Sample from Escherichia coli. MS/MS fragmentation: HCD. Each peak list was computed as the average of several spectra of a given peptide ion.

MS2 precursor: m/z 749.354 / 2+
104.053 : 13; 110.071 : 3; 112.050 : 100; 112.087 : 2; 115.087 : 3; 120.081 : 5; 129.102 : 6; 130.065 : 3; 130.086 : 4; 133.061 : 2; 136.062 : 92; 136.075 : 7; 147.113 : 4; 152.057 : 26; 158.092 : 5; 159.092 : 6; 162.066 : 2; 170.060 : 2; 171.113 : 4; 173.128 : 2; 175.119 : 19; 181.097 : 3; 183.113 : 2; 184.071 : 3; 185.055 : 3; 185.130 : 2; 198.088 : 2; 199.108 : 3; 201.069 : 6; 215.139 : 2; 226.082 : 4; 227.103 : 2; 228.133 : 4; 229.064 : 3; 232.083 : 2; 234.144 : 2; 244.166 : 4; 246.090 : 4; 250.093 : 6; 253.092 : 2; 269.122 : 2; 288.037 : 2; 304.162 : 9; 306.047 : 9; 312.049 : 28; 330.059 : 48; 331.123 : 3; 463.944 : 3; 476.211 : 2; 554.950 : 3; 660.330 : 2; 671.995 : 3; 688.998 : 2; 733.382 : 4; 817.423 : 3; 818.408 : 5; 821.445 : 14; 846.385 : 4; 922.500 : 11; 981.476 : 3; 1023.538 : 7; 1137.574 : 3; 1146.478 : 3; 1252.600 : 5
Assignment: MNN(deam)NTTAPTYTLR
How sure: 90%
Also possible: MNNN(deam)TTAPTYTLR [5%]
The doubt is over which residue is modified.
PTMs: deamidation on N3
Monoisotopic mass: 1496.6929 Da
Matched intensity: 18%
Bonds covered: 6 of 12
Species: Escherichia coli
Annotated peaks, assuming the first:
104.05,immonium M
112.09,immonium R-NH3
136.08,immonium Y
158.09,y1-NH3
175.12,y1
229.06,b2-NH3
246.09,b2
733.38,y6-NH3
821.45,y7
922.50,y8
1023.54,y9
1137.57,y10
1252.60,y11